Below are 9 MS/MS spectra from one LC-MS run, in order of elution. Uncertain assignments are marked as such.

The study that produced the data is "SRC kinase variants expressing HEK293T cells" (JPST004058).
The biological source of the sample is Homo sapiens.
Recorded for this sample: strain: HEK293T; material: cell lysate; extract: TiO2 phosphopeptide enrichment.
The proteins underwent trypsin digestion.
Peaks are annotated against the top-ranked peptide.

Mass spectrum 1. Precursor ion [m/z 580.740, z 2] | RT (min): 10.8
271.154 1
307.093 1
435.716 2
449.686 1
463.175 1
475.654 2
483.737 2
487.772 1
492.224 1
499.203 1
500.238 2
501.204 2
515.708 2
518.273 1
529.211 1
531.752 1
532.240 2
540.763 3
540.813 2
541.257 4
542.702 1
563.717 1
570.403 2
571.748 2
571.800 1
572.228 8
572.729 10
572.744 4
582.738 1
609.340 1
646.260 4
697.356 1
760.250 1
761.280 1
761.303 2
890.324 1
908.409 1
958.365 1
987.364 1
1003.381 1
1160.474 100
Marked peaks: 646.260 -> y4 | 761.280 -> y5 | 890.324 -> y6 | 271.154 -> b2 | 531.752 -> prec-H3PO4²⁺ | 572.228 -> prec-NH3²⁺ | 1160.474 -> prec | 572.729 -> prec-NH3²⁺ M+1
Matches:
  NREDY[+79.9663]VER	fairly confident, 90%
Matched intensity: 71%
Backbone bonds with an ion: 3 of 7
Protein: Ligand-dependent nuclear receptor corepressor-like protein (LCORL, Q8N3X6)
Location: 264-271
Taxon: Homo sapiens

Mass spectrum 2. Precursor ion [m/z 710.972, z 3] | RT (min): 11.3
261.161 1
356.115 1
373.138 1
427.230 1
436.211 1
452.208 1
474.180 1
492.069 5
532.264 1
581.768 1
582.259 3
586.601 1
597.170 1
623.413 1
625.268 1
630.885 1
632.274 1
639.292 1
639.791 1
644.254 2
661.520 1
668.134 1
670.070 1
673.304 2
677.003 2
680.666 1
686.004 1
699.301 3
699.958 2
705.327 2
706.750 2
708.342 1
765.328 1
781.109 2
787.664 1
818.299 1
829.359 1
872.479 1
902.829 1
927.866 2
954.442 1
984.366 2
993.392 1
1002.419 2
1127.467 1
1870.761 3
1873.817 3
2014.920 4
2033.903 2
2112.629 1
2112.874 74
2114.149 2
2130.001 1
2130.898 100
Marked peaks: 261.161 -> y2 | 436.211 -> y8²⁺ | 639.292 -> y11²⁺ | 829.359 -> y14²⁺ | 1873.817 -> y16 | 625.268 -> y16³⁺ | 373.138 -> b3 | 474.180 -> b4 | 1870.761 -> b16 | 954.442 -> y9-H3PO4 | 582.259 -> y10-NH3²⁺ | 699.301 -> y12-NH3²⁺ | 993.392 -> y17-NH3²⁺ | 356.115 -> b3-NH3 | 581.768 -> b10-H3PO4²⁺ | 2130.898 -> prec | 639.791 -> y11²⁺ M+1
Matches:
  QEDTENHPKT[+79.9663]PESAPENK	fairly confident, 85%
Matched intensity: 49%
Backbone bonds with an ion: 6 of 17
Protein: Msx2-interacting protein (SPEN, Q96T58)
Location: 1610-1627
Taxon: Homo sapiens

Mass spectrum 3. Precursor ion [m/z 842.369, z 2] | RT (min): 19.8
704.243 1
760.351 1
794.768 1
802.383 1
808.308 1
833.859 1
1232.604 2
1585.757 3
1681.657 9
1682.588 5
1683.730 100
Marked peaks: 1232.604 -> y11 | 808.308 -> b7 | 833.859 -> prec-NH3²⁺ | 1683.730 -> prec
Matches:
  HAY[+79.9663]GLGEHYNSVTR	tentative, 60%

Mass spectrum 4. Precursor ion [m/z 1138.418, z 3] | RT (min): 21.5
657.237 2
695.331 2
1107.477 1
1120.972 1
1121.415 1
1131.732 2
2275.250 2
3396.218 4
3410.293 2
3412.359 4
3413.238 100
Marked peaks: -
Matches: no reliable match

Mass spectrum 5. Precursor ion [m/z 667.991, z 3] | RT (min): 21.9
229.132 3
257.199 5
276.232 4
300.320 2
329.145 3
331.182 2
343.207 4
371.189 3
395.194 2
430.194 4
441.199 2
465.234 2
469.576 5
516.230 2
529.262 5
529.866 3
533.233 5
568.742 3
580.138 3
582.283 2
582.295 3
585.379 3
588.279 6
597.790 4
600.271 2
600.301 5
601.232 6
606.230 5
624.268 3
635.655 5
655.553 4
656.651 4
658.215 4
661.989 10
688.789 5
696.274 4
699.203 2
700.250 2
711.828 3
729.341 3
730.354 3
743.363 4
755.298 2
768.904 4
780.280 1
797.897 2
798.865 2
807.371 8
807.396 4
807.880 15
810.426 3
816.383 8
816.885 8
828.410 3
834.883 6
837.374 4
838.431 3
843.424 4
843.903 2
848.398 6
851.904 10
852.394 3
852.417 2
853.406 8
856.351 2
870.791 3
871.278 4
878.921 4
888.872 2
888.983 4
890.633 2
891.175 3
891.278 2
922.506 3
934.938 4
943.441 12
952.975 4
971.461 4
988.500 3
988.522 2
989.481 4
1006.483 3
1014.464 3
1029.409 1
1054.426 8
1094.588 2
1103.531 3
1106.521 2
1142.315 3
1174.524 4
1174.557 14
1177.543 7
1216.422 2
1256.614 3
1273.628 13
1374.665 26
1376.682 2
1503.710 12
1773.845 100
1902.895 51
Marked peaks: 988.500 -> y7 | 1103.531 -> y8 | 1174.557 -> y9 | 1273.628 -> y10 | 1374.665 -> y11 | 1503.710 -> y12 | 816.383 -> y13²⁺ | 851.904 -> y14²⁺ | 1773.845 -> y15 | 1902.895 -> y16 | 371.189 -> b4 | 729.341 -> b7 | 828.410 -> b8 | 1014.464 -> b10 | 257.199 -> y2-H2O | 971.461 -> y7-NH3 | 1256.614 -> y10-NH3 | 743.363 -> y12-H2O²⁺ | 807.371 -> y13-H2O²⁺ | 807.880 -> y13-NH3²⁺ | 878.921 -> y15-NH3²⁺ | 943.441 -> y16-NH3²⁺ | 661.989 -> prec-H2O³⁺ | 329.145 -> internal-AQE | 430.194 -> internal-AQET | 816.885 -> y13²⁺ M+1
Matches:
  VEAAQETVADY[+79.9663]QQTIKK	confident, 99%
Matched intensity: 57%
Backbone bonds with an ion: 10 of 16
Protein: Dynactin subunit 1 (DCTN1, Q14203)
Location: 503-519
Taxon: Homo sapiens

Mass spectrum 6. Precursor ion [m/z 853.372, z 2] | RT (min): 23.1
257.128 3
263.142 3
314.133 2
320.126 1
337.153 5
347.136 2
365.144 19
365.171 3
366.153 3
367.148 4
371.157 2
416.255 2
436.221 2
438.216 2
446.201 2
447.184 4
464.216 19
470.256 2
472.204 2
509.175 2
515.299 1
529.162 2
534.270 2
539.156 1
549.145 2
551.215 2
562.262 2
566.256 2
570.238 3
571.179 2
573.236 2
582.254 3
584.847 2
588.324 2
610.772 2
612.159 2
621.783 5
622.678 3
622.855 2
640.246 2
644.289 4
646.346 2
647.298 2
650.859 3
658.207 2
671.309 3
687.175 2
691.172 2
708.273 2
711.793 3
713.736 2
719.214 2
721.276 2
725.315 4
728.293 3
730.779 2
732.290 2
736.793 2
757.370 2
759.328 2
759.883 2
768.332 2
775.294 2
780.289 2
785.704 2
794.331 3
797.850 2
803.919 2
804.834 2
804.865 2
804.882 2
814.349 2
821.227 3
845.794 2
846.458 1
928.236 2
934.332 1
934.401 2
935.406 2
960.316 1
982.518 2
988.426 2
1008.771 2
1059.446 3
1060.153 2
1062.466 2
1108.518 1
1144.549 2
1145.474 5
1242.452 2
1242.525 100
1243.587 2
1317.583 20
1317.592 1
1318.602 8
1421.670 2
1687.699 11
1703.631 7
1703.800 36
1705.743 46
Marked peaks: 721.276 -> y5 | 1145.474 -> y9 | 573.236 -> y9²⁺ | 1242.525 -> y10 | 671.309 -> y11²⁺ | 365.144 -> b3 | 464.216 -> b4 | 934.332 -> y7-NH3 | 347.136 -> b3-H2O | 446.201 -> b4-H2O | 447.184 -> b4-NH3 | 337.153 -> a3 | 436.221 -> a4 | 571.179 -> internal-PETY[+79.9663]
Matches:
  SNYVPPPETY[+79.9663]TTEK	tentative, 55%
  SNYVPPPETYTT[+79.9663]EK	doubtful, 15%
  SNYVPPPETYT[+79.9663]TEK	doubtful, 15%
The doubt is over which residue is modified.
Protein: UPF0690 protein C1orf52 (C1orf52, Q8N6N3)
Location: 102-115
Taxon: Homo sapiens

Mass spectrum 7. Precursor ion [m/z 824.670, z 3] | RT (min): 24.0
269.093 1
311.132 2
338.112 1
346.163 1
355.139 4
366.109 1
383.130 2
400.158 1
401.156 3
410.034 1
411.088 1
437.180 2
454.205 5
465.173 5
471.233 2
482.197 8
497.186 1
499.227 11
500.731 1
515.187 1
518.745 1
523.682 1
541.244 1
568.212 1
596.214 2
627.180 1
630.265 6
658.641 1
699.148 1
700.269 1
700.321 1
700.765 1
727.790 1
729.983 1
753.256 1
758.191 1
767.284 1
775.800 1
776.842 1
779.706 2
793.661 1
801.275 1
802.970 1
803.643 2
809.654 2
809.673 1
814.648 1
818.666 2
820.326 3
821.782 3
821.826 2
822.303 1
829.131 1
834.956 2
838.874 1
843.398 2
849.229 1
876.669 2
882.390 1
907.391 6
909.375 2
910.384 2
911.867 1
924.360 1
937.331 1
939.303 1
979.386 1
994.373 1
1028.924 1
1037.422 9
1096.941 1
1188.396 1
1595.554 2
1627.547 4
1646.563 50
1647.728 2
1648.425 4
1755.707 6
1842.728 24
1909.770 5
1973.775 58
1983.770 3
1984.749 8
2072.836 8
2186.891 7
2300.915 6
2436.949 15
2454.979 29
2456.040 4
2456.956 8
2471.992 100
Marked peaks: 907.391 -> y9 | 454.205 -> y9²⁺ | 1755.707 -> y15 | 1842.728 -> y16 | 1973.775 -> y17 | 2072.836 -> y18 | 2186.891 -> y19 | 2300.915 -> y20 | 400.158 -> b4 | 499.227 -> b5 | 630.265 -> b6 | 843.398 -> y9-CH4SO | 1909.770 -> y17-CH4SO | 269.093 -> b3-NH3 | 383.130 -> b4-NH3 | 482.197 -> b5-NH3 | 700.269 -> b7-NH3 | 471.233 -> a5 | 818.666 -> prec-H2O³⁺ | 2471.992 -> prec
Matches:
  GNNNVMSNYEAY[+79.9663]KPSTGAM[+15.9949]GDR	tentative, 55%
  GNNNVMSNY[+79.9663]EAYKPSTGAM[+15.9949]GDR	doubtful, 35%
The doubt is over which residue is modified.
Protein: ATP-dependent RNA helicase DDX42 (DDX42, Q86XP3)
Location: 674-695
Taxon: Homo sapiens

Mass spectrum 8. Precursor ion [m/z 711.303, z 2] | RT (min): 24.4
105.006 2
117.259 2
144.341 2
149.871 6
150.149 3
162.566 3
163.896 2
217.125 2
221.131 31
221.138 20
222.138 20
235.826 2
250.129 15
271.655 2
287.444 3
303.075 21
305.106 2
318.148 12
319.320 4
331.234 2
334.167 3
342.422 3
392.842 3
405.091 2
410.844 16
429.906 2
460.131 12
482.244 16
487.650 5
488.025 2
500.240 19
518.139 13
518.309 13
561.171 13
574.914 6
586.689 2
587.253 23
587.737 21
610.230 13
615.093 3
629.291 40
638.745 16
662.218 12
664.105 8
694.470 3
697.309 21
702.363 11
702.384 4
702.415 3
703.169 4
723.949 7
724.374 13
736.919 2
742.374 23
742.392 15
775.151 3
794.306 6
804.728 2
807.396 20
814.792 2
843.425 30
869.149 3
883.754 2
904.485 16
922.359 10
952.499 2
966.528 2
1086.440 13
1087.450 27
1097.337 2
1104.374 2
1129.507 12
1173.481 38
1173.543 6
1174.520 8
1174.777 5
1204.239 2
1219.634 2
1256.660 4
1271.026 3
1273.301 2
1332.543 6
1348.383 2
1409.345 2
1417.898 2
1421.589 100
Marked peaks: 500.240 -> y4 | 629.291 -> y5 | 742.374 -> y6 | 843.425 -> y7 | 1086.440 -> y8 | 1173.481 -> y9 | 587.253 -> y9²⁺ | 922.359 -> b7 | 587.737 -> b9²⁺ | 482.244 -> y4-H2O | 724.374 -> y6-H2O | 318.148 -> b3-H2O | 561.171 -> b4-H2O | 662.218 -> b5-H2O | 221.131 -> a2
Matches:
  TFSY[+79.9663]TLEDHTK	confident, 99%
Matched intensity: 36%
Backbone bonds with an ion: 7 of 10
Protein: Kelch-like ECH-associated protein 1 (KEAP1, Q14145)
Location: 51-61
Taxon: Homo sapiens

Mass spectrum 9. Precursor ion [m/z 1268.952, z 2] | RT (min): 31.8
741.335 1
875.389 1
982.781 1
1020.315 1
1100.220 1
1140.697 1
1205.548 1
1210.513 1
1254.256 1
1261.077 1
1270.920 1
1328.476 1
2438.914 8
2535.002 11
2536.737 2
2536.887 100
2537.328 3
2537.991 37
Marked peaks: -
Matches: unassigned